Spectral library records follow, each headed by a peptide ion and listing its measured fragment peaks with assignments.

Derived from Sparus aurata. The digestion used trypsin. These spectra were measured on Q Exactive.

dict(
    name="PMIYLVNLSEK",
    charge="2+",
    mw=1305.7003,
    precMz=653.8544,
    masses=np.array([100.419, 101.072, 107.094, 117.817, 120.081, 122.589, 136.076, 153.102, 169.487, 171.077, 173.129, 185.164, 199.181, 201.106, 227.176, 229.101, 239.330, 244.166, 268.495, 283.042, 296.355, 318.933, 319.661, 363.189, 395.826, 476.271, 509.182, 590.314, 700.845, 703.353, 704.357, 747.050, 777.315, 965.530]),
    heights=np.array([16, 36, 18, 17, 94, 18, 21, 85, 21, 22, 48, 25, 31, 100, 23, 76, 19, 33, 22, 26, 23, 19, 20, 19, 21, 20, 25, 32, 21, 24, 44, 23, 24, 31]),
    ion=["", "", "", "", "", "", "imm(Y)", "", "", "", "", "", "", "a2", "", "b2", "", "", "", "", "", "", "", "y3", "", "y4", "", "y5", "", "", "", "", "", "y8"]
)
Assignment confidence: high

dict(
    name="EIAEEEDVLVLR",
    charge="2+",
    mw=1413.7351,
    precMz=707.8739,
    masses=np.array([102.055, 102.580, 104.923, 108.729, 110.071, 120.081, 129.066, 129.102, 129.628, 144.410, 147.112, 147.471, 162.667, 166.850, 169.539, 175.118, 184.302, 185.165, 197.128, 201.086, 208.688, 213.158, 214.155, 215.138, 243.133, 243.498, 243.673, 253.166, 259.092, 283.043, 328.970, 344.054, 347.943, 387.269, 395.820, 442.252, 457.260, 464.773, 500.353, 560.574, 599.423, 714.446, 726.139, 843.490, 972.531, 1101.572, 1143.447, 1172.608, 1177.367, 1258.946, 1337.901]),
    heights=np.array([18, 10, 10, 10, 15, 20, 20, 12, 10, 13, 16, 10, 10, 10, 10, 25, 10, 13, 43, 23, 11, 11, 12, 100, 31, 12, 11, 10, 13, 13, 11, 10, 12, 18, 11, 16, 10, 12, 28, 11, 34, 29, 12, 46, 30, 16, 14, 45, 12, 12, 16]),
    ion=["a1", "", "", "", "", "", "", "", "", "", "", "", "", "", "", "y1", "", "int(VL-CO)", "", "int(AE)", "", "int(VL)", "", "a2", "b2", "", "", "", "int(EE)", "", "", "", "", "y3", "", "", "", "", "y4", "", "y5", "y6", "", "y7", "y8", "y9", "", "y10", "", "", ""]
)
Assignment confidence: high

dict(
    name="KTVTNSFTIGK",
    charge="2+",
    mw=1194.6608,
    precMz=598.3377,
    masses=np.array([84.045, 84.081, 86.097, 87.056, 87.340, 88.758, 92.393, 101.071, 110.071, 120.081, 129.066, 129.102, 129.323, 130.086, 134.693, 135.741, 136.076, 141.486, 147.112, 154.262, 173.128, 175.119, 183.418, 185.129, 204.134, 213.765, 242.150, 317.218, 336.175, 359.240, 391.438, 495.550, 542.243, 544.703, 570.740, 589.298, 711.899, 735.557, 741.302, 750.095, 786.253, 851.914, 867.454, 905.445, 938.477, 966.516, 968.441, 1067.559]),
    heights=np.array([12, 100, 20, 6, 6, 5, 6, 9, 46, 10, 7, 85, 7, 11, 6, 6, 18, 7, 10, 6, 12, 12, 6, 9, 25, 6, 6, 8, 8, 11, 7, 7, 7, 7, 7, 7, 7, 9, 8, 7, 8, 8, 13, 8, 12, 7, 7, 10]),
    ion=["", "imm(K-NH3)", "imm(L/I)", "imm(N)", "", "", "", "", "", "imm(F)", "", "y1-H2O", "", "y1-NH3", "", "", "", "", "y1", "", "", "", "", "", "y2", "", "", "y3", "", "", "", "", "", "", "", "", "", "", "", "", "", "", "y8", "", "", "y9", "", "y10"]
)
Assignment confidence: high